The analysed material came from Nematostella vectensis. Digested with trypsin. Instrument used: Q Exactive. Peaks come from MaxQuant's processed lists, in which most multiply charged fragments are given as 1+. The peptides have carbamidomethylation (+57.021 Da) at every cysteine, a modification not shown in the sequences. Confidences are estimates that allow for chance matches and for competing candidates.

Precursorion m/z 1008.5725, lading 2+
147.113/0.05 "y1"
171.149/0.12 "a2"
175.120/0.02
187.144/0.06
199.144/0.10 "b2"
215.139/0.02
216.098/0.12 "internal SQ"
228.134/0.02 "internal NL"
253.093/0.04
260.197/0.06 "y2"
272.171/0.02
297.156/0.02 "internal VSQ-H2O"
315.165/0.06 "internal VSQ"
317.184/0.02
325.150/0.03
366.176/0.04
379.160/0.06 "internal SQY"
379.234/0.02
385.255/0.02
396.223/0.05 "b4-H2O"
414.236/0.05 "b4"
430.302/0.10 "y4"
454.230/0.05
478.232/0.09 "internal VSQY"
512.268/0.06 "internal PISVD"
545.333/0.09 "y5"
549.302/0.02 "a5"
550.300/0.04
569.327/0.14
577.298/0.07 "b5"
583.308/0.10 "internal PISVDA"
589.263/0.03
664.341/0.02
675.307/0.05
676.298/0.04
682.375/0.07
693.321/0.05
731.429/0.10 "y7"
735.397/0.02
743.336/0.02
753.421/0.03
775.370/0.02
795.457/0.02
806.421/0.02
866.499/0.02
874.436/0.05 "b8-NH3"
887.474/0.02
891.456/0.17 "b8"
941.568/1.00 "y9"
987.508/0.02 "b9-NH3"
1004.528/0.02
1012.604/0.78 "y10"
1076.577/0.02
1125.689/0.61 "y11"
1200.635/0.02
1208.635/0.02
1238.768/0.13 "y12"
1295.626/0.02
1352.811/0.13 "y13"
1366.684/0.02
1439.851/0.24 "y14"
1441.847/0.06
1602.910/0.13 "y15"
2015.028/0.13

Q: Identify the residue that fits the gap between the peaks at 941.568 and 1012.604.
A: Spacing 71.036 -> alanine (A), residue mass 71.037.

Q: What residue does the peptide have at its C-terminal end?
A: K, lysine.

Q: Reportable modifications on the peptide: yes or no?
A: The answer is no.

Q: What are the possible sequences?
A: VVSQYSNLLAPISVDAVLK
Confidence: near certain, 99%

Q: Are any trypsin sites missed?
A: There are none.

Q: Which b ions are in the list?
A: b2, b4, b5 and b8.

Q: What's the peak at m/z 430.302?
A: The m/z 430.302 peak is y4, meaning the last 4 residues (AVLK), charge 1+.

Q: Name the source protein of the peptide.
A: T-complex protein 1 subunit delta (NEMVEDRAFT_v1g176357, A7T288), residues 121 to 139.